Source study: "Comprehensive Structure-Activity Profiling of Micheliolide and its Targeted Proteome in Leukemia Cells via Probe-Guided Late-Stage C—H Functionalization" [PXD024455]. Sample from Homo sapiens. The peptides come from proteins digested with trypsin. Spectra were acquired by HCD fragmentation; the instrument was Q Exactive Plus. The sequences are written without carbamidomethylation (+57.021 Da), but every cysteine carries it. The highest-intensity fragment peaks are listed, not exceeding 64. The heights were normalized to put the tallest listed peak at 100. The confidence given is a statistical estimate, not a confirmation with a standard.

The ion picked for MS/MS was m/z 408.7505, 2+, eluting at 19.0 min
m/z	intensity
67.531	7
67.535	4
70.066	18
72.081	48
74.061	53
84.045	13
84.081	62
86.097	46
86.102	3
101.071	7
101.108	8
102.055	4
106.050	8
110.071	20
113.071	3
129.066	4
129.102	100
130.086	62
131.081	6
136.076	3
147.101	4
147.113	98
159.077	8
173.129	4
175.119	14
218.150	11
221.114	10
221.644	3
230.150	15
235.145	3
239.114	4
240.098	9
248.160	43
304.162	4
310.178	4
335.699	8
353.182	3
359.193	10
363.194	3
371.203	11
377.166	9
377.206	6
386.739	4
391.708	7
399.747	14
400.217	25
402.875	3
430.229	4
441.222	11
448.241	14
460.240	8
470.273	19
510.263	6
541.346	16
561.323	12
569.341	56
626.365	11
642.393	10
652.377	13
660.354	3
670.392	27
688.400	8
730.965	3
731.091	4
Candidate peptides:
  VRDVVTK - almost certain
Mods: none | Chemical formula: C35H65N11O11 | Calculated mass: 815.4865 Da | Precursor error: -0.1 ppm | Explained intensity: 65% | Backbone bonds with an ion: 5 of 6 | Protein's organism: Homo sapiens
Peak annotations:
| m/z | ion |
|---|---|
| 129.102 | y1-H2O |
| 147.113 | y1 |
| 84.081 | immonium K-NH3 |
| 130.086 | y1-NH3 |
| 569.341 | b5 |
| 74.061 | immonium T |
| 72.081 | immonium V |
| 248.160 | y2 |
| 670.392 | b6 |
| 470.273 | b4 |
| 541.346 | a5 |
| 230.150 | y2-H2O |
| 399.747 | p-H2O²⁺ |
| 652.377 | b6-H2O |
| 561.323 | y5 |
| 371.203 | b3 |
| 642.393 | a6 |
| 335.699 | b6²⁺ |
| 101.108 | immonium K |